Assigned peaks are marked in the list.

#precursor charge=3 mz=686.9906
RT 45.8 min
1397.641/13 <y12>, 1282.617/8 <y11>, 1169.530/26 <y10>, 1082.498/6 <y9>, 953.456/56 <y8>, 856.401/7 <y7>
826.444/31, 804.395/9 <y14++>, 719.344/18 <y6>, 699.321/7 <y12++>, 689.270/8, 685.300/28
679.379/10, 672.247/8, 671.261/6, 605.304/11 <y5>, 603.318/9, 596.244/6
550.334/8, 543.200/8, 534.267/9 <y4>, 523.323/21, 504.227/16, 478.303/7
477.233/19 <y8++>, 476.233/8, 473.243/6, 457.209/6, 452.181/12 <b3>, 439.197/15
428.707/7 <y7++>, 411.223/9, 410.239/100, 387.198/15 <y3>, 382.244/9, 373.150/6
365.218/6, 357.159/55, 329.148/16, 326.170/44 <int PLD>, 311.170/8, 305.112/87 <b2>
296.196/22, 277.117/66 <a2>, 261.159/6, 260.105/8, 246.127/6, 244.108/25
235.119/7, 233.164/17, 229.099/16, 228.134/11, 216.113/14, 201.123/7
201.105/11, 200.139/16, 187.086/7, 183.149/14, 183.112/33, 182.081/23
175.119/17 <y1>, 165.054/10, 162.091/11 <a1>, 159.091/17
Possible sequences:
- (+26.02)-YDFPLDISEPHNAFPDR (prob. 85%)
Modifications: an acetaldehyde adduct on the N-terminus; Protein: Larval serum protein 1 gamma chain (Lsp1gamma, P11997); Protein's organism: Drosophila melanogaster; Precursor neutral mass: 2057.950 Da

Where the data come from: The analysed material came from Drosophila melanogaster. Conditions of this sample: material: larval hemolymph; genotype: fat body Mgat2-V5-TurboID (Golgi-targeted); treatment: wing disc ablation. The protease used was trypsin. Mass spectrometer Q Exactive, fragmentation HCD.